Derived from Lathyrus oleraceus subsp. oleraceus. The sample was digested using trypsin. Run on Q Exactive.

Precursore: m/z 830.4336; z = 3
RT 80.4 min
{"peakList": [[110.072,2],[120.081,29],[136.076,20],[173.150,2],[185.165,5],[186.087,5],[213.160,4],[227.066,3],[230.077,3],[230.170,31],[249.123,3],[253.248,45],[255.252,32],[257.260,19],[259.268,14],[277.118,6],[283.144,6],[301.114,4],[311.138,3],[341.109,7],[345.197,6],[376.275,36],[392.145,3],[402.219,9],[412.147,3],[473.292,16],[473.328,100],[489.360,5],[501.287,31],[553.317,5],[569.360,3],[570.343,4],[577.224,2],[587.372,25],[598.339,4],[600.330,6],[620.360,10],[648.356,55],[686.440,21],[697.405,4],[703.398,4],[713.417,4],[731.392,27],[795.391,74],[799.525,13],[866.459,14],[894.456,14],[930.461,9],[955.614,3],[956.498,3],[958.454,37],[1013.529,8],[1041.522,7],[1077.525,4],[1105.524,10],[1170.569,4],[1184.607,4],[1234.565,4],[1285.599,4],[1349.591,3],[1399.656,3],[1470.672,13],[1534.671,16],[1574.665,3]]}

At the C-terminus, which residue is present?
Lysine, written K.

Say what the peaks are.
{"120.081": "imm(F)", "136.076": "imm(Y)", "185.165": "internal VI-28", "186.087": "internal NA", "213.160": "internal VI", "230.077": "internal DN", "230.170": "tag ion", "249.123": "internal FE-28", "277.118": "internal FE", "283.144": "internal YF-28", "301.114": "internal DNA", "311.138": "internal YF", "345.197": "b1", "376.275": "y1", "392.145": "internal FED", "402.219": "b2", "473.292": "a3", "473.328": "y2", "501.287": "b3", "569.360": "y3-18", "570.343": "y3-17", "587.372": "y3", "620.360": "a4", "648.356": "b4", "686.440": "y4", "731.392": "b5-64", "795.391": "b5", "799.525": "y5", "894.456": "b6-64", "930.461": "a6", "955.614": "y7", "958.454": "b6", "1041.522": "b7-64", "1077.525": "a7", "1105.524": "b7", "1170.569": "b8-64", "1234.565": "b8", "1285.599": "b9-64", "1349.591": "b9", "1470.672": "b11-64", "1534.671": "b11", "1574.665": "b12-17"}

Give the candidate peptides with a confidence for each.
1. (tmt)-DGVFM(ox)YFEDNAGVIVNPK(tmt)	99%

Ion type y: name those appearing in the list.
y1, y2, y3, y4, y5 and y7.

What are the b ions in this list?
b1, b2, b3, b4, b5, b6, b7, b8, b9 and b11.

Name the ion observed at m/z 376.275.
m/z 376.275, ion y1, the last residue (K), charge 1+.

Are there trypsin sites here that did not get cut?
None present.